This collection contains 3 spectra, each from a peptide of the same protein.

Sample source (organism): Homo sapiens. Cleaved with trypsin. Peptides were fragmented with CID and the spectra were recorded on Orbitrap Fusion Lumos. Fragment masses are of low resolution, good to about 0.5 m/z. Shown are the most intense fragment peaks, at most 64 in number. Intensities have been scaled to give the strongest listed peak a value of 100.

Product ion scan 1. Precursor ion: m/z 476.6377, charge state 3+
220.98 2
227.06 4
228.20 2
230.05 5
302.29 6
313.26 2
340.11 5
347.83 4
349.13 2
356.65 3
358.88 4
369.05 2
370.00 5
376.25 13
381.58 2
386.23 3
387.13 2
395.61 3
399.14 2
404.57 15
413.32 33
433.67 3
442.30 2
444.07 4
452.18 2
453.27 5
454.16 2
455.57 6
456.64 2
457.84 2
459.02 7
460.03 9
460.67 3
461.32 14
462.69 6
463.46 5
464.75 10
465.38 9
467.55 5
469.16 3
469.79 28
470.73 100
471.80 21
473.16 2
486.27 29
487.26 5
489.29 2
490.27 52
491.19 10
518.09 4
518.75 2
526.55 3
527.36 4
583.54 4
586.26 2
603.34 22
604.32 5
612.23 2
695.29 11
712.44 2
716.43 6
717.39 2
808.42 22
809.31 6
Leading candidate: QK(+229.16)PELLNK(+229.16) (99%)
Annotated peaks:
376.25 → y1 +K(+229.16)
490.27 → y2 +N
603.34 → y3 +L
716.43 → y4 +L
358.88 → y4(2+)
486.27 → b2 +QK(+229.16)
712.44 → b4 +PE
356.65 → b4(2+)
413.32 → b5(2+) +L
469.79 → b6(2+) +L
808.42 → b5-17
470.73 → precursor-18(3+)
487.26 → b2 isotope
491.19 → y2 isotope
604.32 → y3 isotope
717.39 → y4 isotope
809.31 → b5-17 isotope

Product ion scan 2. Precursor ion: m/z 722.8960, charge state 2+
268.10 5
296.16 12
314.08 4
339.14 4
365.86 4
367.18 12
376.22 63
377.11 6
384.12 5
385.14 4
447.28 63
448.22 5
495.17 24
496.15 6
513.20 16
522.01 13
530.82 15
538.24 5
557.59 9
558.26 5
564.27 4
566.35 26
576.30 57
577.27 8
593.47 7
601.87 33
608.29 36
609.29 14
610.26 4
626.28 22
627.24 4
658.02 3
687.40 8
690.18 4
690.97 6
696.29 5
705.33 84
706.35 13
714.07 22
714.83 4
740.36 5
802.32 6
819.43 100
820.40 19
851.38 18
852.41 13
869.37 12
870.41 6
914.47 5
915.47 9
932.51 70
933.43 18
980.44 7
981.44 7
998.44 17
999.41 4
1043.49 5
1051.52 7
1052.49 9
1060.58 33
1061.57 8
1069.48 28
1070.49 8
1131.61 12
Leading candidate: ELAAQLNEEAK(+229.16) (99%)
Annotated peaks:
376.22 → y1 +K(+229.16)
447.28 → y2 +A
576.30 → y3 +E
705.33 → y4 +E
819.43 → y5 +N
932.51 → y6 +L
1060.58 → y7 +Q
530.82 → y7(2+)
1131.61 → y8 +A
566.35 → y8(2+)
601.87 → y9(2+) +A
314.08 → b3 +ELA
385.14 → b4 +A
513.20 → b5 +Q
626.28 → b6 +L
740.36 → b7 +N
869.37 → b8 +E
998.44 → b9 +E
1069.48 → b10 +A
558.26 → y3-18
687.40 → y4-18
802.32 → y5-17
914.47 → y6-18
915.47 → y6-17
1043.49 → y7-17
296.16 → b3-18
367.18 → b4-18
495.17 → b5-18
608.29 → b6-18
851.38 → b8-18
980.44 → b9-18
1051.52 → b10-18
1052.49 → b10-17
714.07 → precursor-18(2+)
377.11 → y1 isotope
448.22 → y2 isotope
577.27 → y3 isotope
627.24 → b6 isotope
706.35 → y4 isotope
820.40 → y5 isotope
870.41 → b8 isotope
933.43 → y6 isotope
999.41 → b9 isotope
1061.57 → y7 isotope
1070.49 → b10 isotope

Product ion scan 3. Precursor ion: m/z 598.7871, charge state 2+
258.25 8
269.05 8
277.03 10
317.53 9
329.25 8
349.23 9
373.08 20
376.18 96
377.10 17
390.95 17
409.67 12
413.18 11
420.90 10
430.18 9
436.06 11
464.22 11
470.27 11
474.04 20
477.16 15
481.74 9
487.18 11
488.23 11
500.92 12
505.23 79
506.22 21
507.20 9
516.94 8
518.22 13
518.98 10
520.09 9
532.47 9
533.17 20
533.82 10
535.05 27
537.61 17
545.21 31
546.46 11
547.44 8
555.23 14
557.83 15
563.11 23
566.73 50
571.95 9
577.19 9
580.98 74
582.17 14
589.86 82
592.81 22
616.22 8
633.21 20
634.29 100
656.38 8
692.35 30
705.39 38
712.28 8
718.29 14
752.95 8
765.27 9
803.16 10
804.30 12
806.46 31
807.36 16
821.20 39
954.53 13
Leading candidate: NEM(+15.99)TAEEK(+229.16) (99%)
Annotated peaks:
376.18 → y1 +K(+229.16)
505.23 → y2 +E
634.29 → y3 +E
705.39 → y4 +A
806.46 → y5 +T
477.16 → y6(2+) +M(+15.99)
390.95 → b3 +NEM(+15.99)
563.11 → b5 +TA
821.20 → b7 +EE
487.18 → y2-18
616.22 → y3-18
373.08 → b3-18
474.04 → b4-18
545.21 → b5-18
803.16 → b7-18
589.86 → precursor-18(2+)
377.10 → y1 isotope
506.22 → y2 isotope
807.36 → y5 isotope

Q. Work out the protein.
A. FACT complex subunit SPT16 (SUPT16H, Q9Y5B9).

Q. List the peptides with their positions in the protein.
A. QKPELLNK (336-343), NEMTAEEK (466-473), ELAAQLNEEAK (480-490).

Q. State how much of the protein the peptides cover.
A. Residues covered: 27; residues in the protein: 1047; coverage: 3%.